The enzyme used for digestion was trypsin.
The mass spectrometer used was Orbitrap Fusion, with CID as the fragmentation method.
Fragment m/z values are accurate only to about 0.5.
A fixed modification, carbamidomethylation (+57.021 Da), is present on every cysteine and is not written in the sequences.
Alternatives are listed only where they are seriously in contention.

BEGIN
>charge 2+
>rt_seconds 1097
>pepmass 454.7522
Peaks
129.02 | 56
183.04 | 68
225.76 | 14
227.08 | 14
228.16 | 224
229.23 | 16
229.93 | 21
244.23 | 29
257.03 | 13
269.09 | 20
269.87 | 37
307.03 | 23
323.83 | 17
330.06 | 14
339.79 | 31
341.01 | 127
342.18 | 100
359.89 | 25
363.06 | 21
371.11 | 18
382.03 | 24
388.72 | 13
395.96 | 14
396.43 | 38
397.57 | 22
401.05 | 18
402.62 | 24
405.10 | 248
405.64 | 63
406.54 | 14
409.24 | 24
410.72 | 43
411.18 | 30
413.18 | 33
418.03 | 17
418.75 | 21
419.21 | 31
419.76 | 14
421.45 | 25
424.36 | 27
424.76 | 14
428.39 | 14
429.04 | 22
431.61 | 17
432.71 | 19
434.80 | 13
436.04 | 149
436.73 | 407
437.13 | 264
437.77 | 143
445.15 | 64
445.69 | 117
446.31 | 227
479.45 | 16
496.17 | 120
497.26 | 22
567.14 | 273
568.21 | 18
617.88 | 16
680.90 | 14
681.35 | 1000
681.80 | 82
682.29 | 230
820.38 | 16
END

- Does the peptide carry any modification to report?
  Negative.

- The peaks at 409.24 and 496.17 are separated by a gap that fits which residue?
  The residue matching the gap of 86.93 is serine (S), residue mass 87.03.

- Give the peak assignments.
  y6 = 681.35, y5 = 567.14, y7 2+ = 405.10, b2 = 228.16, y6 2+ = 341.01, y4 = 496.17, precursor-H2O 2+ = 445.69, b3 = 342.18, b4 = 413.18, y3 = 409.24, y4 isotope = 497.26, y5 isotope = 568.21

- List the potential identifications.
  {"VKNASAYR": 0.98}

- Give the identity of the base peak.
  Peak m/z 681.35 -> y6: the last 6 residues (NASAYR), charge 1+.